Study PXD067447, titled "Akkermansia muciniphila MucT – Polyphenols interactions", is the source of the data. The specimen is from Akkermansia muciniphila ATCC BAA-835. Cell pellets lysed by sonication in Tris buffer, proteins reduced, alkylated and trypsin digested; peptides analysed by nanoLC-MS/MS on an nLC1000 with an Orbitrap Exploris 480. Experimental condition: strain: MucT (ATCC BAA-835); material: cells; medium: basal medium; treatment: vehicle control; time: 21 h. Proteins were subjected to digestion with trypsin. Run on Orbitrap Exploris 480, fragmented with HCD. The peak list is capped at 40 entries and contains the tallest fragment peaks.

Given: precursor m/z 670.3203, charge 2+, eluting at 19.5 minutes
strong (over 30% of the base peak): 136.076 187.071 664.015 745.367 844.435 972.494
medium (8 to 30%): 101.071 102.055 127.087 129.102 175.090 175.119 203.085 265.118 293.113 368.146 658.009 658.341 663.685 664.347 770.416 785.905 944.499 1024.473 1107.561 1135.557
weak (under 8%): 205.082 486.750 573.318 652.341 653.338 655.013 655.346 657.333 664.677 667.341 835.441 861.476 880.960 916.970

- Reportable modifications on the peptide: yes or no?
  No, nothing to report.

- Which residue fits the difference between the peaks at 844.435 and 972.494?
  Gap: 128.059 | Match: glutamine (Q) | Residue mass: 128.059

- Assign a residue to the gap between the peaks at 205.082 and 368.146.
  The residue matching the gap of 163.064 is tyrosine (Y), residue mass 163.063.

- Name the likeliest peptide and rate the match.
  AMITRGDVQYEG - high, 99%

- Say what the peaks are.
  101.071 = Imm-Q, 102.055 = Imm-E, 136.076 = Imm-Y, 175.090 = a2, 187.071 = y2-H2O, 203.085 = b2, 205.082 = y2, 265.118 = internal-YE-CO, 293.113 = internal-YE, 368.146 = y3, 486.750 = b9 2+, 573.318 = b5, 745.367 = b7, 844.435 = b8, 944.499 = a9, 972.494 = b9, 1024.473 = y9, 1107.561 = a10, 1135.557 = b10

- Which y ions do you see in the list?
  y2, y3 and y9.

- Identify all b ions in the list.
  b2, b5, b7, b8, b9 and b10.

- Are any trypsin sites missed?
  1, namely after R5.

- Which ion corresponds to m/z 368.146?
  What appears at m/z 368.146 is y3, namely the last 3 residues (YEG), charge 1+.